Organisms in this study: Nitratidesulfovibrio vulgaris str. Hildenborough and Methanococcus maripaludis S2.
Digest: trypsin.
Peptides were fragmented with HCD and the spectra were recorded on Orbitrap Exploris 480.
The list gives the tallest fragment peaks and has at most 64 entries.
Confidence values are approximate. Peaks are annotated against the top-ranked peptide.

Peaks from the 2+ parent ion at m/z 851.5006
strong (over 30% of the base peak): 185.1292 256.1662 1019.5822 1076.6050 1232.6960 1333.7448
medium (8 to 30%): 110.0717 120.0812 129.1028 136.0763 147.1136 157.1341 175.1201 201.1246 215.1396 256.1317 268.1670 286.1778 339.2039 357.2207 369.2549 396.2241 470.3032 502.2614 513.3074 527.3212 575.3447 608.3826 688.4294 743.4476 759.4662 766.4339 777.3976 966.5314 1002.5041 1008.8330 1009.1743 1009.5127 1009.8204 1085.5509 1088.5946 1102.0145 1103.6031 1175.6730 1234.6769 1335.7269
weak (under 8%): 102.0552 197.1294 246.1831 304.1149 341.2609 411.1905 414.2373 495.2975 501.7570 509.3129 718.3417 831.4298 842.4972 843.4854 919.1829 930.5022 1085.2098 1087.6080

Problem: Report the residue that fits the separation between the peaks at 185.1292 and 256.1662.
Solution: The separation is 71.0370, consistent with alanine (A) at residue mass 71.0371.

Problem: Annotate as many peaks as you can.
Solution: 147.1136 (y1 +K) | 246.1831 (y2 +V) | 575.3447 (y5 +SEI) | 688.4294 (y6 +I) | 759.4662 (y7 +A) | 1019.5822 (y9 +PY) | 1076.6050 (y10 +G) | 1175.6730 (y11 +V) | 1232.6960 (y12 +G) | 1333.7448 (y13 +T) | 185.1292 (b2 +AL) | 256.1662 (b3 +A) | 369.2549 (b4 +L) | 470.3032 (b5 +T) | 527.3212 (b6 +G) | 129.1028 (y1-H2O) | 509.3129 (b6-H2O) | 608.3826 (b7-H2O) | 157.1341 (a2) | 842.4972 (precursor-H2O++) | 197.1294 (int(LT-H2O)) | 201.1246 (int(IS)) | 215.1396 (int(LT)) | 268.1670 (int(ALT-H2O)) | 286.1778 (int(ALT)) | 102.0552 (imm. E) | 136.0763 (imm. Y)

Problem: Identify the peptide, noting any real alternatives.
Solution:
- ALALTGVGPYAISEIVK: very strong

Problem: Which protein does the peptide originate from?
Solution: Conserved hypothetical archaeal protein (MMP0913, Q6LYS5, Methanococcus maripaludis), residues 3 to 19.